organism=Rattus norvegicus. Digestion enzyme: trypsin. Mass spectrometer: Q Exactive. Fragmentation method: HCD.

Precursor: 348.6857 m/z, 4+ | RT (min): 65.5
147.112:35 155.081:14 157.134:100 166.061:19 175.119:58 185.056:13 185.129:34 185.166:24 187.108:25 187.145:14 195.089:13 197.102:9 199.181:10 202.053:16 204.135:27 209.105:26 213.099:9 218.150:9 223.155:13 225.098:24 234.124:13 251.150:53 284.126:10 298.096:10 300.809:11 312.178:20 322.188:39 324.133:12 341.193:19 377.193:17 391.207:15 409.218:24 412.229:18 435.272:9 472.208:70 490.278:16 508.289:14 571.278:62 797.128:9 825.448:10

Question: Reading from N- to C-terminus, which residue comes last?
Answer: R, that is, arginine.

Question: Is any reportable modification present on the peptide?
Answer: Yes. Reportable: carbamidomethylation on C10.

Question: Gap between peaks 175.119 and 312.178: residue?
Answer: The gap is 137.059, which matches histidine (H), residue mass 137.059.

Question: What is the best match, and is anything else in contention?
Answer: LHASVEALVC(cam)HR
Assignment confidence: firm, 99%

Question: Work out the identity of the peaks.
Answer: internal AL-CO at 157.134, y3 at 472.208, y4 at 571.278, y1 at 175.119, b2 at 251.150, b3 at 322.188, internal AL at 185.129, internal HA at 209.105, internal SV at 187.108, b4 at 409.218, y2 at 312.178, b5-H2O at 490.278, b4-H2O at 391.207, b5 at 508.289, a2 at 223.155, internal C(cam)H at 298.096

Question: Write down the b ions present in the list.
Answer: b2, b3, b4 and b5.

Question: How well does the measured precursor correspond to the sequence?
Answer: The deviation from the calculated m/z of 348.6858 is -0.2 ppm.

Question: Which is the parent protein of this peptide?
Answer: Sorting nexin-2 (Snx2, F7ENB2), residues 323 to 334; number of other genes with the same peptide: 1.